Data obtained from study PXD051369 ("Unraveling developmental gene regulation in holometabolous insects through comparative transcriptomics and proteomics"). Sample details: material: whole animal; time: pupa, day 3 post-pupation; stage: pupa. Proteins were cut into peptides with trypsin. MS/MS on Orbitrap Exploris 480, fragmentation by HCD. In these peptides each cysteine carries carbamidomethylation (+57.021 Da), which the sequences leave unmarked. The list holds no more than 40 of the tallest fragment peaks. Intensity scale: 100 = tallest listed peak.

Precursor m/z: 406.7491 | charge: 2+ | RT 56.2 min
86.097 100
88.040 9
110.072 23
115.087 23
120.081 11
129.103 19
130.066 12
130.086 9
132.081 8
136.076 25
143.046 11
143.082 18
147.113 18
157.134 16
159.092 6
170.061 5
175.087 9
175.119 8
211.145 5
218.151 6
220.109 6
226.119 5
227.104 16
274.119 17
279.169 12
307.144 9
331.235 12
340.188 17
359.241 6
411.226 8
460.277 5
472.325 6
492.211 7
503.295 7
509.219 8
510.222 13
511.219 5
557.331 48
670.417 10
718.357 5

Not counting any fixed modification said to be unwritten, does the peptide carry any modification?
No, there is none to report.

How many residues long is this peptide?
Residues: 8.

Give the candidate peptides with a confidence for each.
{"AALPELAK": "almost certain"}

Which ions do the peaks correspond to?
86.097 (immonium L/I), 557.331 (y5), 115.087 (a2), 129.103 (y1-18), 143.082 (b2), 147.113 (y1), 340.188 (int LPE), 227.104 (int PE), 279.169 (y5^2), 331.235 (y3), 670.417 (y6), 130.086 (y1-17), 411.226 (int ALPE), 218.151 (y2), 460.277 (y4), 211.145 (int LP)